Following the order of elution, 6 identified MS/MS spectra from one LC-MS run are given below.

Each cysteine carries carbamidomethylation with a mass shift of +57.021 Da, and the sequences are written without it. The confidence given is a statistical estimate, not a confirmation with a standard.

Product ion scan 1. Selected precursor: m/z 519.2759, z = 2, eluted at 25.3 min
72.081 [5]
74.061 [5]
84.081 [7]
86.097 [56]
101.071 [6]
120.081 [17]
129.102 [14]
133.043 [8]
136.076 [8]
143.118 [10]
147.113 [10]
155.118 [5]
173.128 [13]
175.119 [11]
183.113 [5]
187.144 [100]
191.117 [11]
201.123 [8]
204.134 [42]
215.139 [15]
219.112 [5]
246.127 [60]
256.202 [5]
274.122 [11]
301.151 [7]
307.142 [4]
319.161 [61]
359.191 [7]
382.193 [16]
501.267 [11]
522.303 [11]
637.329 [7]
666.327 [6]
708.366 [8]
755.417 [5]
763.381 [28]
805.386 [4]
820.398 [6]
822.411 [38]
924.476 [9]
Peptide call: TINADYIAR via the M+1 peak
Posterior probability: 99%
Competing matches: -
Matched peaks: 187.144 -> a2, 86.097 -> imm(L/I), 822.411 -> y7, 215.139 -> b2, 522.303 -> y4, 175.119 -> y1, 708.366 -> y6, 136.076 -> imm(Y), 637.329 -> y5, 74.061 -> a1, 805.386 -> y7-NH3

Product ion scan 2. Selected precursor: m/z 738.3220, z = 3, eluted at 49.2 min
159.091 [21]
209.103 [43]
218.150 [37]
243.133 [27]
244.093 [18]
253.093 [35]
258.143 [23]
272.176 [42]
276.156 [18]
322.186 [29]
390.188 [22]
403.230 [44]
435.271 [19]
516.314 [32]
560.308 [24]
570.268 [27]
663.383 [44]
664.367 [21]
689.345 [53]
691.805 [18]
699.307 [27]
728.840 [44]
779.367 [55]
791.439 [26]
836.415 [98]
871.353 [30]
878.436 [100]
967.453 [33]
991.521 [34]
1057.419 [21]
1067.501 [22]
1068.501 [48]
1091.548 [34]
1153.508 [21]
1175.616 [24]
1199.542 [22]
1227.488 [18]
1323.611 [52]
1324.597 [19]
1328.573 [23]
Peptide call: DHFGIEGDEGSTMFEENVAK via the M+1 peak
Posterior probability: 99%
Competing matches: -
Matched peaks: 836.415 -> y7, 689.345 -> y6, 1068.501 -> y9, 218.150 -> y2, 253.093 -> b2, 967.453 -> y8, 871.353 -> b8, 570.268 -> b5, 699.307 -> b6, 560.308 -> y5, 1057.419 -> b10, 1227.488 -> b12-H2O

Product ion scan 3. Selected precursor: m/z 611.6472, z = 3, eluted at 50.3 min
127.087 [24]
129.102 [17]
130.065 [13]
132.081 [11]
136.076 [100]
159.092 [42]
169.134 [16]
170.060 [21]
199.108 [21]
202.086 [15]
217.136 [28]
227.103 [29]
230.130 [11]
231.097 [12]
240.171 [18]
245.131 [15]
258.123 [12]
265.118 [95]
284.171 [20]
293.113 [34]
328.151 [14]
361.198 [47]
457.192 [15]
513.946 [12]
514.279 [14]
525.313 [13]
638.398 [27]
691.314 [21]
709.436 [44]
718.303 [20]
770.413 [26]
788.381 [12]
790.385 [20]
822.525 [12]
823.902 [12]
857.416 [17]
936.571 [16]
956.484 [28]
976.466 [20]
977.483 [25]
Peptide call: YEPETEFNIALQLHK via the M+1 peak
Posterior probability: 99%
Competing matches: -
Matched peaks: 136.076 -> imm(Y), 265.118 -> a2, 709.436 -> y6, 293.113 -> b2, 638.398 -> y5, 770.413 -> y13^2, 718.303 -> int. PETEFN, 284.171 -> y2, 129.102 -> y1-H2O, 936.571 -> y8, 457.192 -> int. EPET, 328.151 -> int. PET, 514.279 -> y13^3+i, 525.313 -> y4, 822.525 -> y7, 513.946 -> y13^3

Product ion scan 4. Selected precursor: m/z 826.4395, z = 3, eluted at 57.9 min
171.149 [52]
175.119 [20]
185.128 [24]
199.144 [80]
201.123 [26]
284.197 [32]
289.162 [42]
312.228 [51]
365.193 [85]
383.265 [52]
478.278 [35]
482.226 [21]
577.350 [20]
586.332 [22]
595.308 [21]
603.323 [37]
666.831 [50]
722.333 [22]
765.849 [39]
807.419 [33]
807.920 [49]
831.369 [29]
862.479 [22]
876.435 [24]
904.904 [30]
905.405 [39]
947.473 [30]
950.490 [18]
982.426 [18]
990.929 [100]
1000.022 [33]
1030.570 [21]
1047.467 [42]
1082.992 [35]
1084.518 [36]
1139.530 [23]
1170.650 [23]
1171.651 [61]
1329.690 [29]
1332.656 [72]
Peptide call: LNHIVGLDPALPLFEQADKDNR via the M+2 peak
Posterior probability: 90%
Competing matches: -
Matched peaks: 365.193 -> b3, 1332.656 -> y11, 383.265 -> int. IVGL, 666.831 -> y11^2, 807.920 -> y14^2+i, 289.162 -> y2, 478.278 -> b4, 807.419 -> y14^2, 862.479 -> b8, 1030.570 -> b10, 175.119 -> y1, 577.350 -> b5

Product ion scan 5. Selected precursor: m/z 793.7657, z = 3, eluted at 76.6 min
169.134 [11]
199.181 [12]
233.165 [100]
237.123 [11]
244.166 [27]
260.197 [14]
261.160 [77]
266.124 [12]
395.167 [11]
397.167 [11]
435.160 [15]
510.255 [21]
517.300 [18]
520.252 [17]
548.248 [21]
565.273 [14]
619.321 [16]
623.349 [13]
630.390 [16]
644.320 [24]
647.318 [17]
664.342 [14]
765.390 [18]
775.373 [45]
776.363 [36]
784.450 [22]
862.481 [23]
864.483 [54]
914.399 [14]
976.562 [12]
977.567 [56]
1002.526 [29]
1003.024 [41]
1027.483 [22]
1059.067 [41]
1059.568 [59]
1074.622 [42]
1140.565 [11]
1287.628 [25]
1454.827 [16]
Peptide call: FLITDRPSDQNILAYIQELK via the M+2 peak
Posterior probability: 90%
Competing matches: -
Matched peaks: 233.165 -> a2, 261.160 -> b2, 1059.568 -> y18^2+i, 977.567 -> y8, 864.483 -> y7, 1059.067 -> y18^2, 1003.024 -> y17^2+i, 1002.526 -> y17^2, 1287.628 -> b11, 644.320 -> b11^2, 517.300 -> y4, 260.197 -> y2

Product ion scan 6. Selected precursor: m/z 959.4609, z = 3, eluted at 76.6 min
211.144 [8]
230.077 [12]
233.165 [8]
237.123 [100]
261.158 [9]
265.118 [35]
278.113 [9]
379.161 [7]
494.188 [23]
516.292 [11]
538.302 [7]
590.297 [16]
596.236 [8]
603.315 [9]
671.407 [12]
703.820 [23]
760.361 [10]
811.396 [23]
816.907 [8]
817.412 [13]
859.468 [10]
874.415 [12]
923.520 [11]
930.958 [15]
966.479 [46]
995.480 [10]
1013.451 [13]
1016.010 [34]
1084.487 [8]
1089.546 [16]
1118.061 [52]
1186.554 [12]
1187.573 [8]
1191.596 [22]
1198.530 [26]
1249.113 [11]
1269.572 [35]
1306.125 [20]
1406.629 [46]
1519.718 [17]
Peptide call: TYNDFGFVALDIIHANASDSGEYTVR via the M+1 peak
Posterior probability: 99%
Competing matches: -
Matched peaks: 237.123 -> a2, 1118.061 -> y21^2, 966.479 -> y18^2, 1406.629 -> y13, 265.118 -> b2, 1269.572 -> y12, 1016.010 -> y19^2, 1198.530 -> y11, 703.820 -> y13^2, 494.188 -> b4, 811.396 -> y7, 1191.596 -> y22^2, 1306.125 -> y24^2, 1519.718 -> y14, 1089.546 -> y20^2, 930.958 -> y17^2, 817.412 -> y15^2+i, 1013.451 -> y9, 874.415 -> y16^2, 230.077 -> int. ND, 1249.113 -> y23^2, 760.361 -> y14^2, 278.113 -> int. YN, 1084.487 -> y10, 816.907 -> y15^2, 379.161 -> b3, 538.302 -> y4

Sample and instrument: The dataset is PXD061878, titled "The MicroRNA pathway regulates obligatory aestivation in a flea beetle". Sample from Psylliodes chrysocephalus. Sample details: material: whole body, adult females (pool of 4). Peptides were generated by digestion with trypsin. For these measurements the instrument was Q Exactive and fragmentation was done by HCD.